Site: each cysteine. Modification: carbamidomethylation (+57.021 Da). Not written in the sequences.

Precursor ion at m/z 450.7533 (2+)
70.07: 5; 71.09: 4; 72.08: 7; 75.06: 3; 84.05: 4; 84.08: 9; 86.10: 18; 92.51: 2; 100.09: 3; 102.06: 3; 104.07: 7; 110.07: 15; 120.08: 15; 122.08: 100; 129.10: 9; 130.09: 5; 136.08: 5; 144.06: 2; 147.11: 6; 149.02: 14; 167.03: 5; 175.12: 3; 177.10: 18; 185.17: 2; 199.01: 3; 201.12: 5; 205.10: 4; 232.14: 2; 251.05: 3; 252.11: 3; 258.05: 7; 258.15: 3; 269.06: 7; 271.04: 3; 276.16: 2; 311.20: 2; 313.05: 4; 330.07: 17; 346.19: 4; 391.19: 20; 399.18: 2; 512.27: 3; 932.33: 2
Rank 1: HNFIIEK (0.99)
Molecular formula: C42H65N11O11; Calculated monoisotopic mass: 899.4865 Da; Precursor mass error: +6.2 ppm; Bond coverage: 5 of 6; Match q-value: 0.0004; From protein: Putative vitellogenin-1 (A0A4D5RGV6); Protein positions: 258-264; Taxon: Ixodes scapularis; Observed mass: 899.492 Da; Stretches of unproven order: H1-N2
Matched peaks: {"imm(L/I)": 86.10, "imm(F)": 120.08, "imm(H)": 110.07, "y1-H2O": 129.10, "imm(K-NH3)": 84.08, "y1": 147.11, "y1-NH3": 130.09, "imm(E-H2O)": 84.05, "imm(E)": 102.06, "b4": 512.27, "b2": 252.11, "y2-H2O": 258.15, "b3": 399.18, "y2": 276.16}

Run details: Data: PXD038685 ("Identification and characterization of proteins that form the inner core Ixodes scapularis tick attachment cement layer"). The study covers Ixodes scapularis and Oryctolagus cuniculus. The study identifies proteins forming the inner core layer of Ixodes scapularis attachment cement, aiming to find targets whose disruption would prevent tick feeding. Cement was isolated by laser-capture microdissection from cryosections of rabbit skin biopsies at sites where adult female ticks had been attached for 6 h or 24 h, and proteins were identified by LC-MS/MS, with unfed tick mouthparts used for comparison. Sample details: extract: urea protein extract, trypsin digest. Digestion protease: trypsin. Mass spectrometer: Q Exactive HF.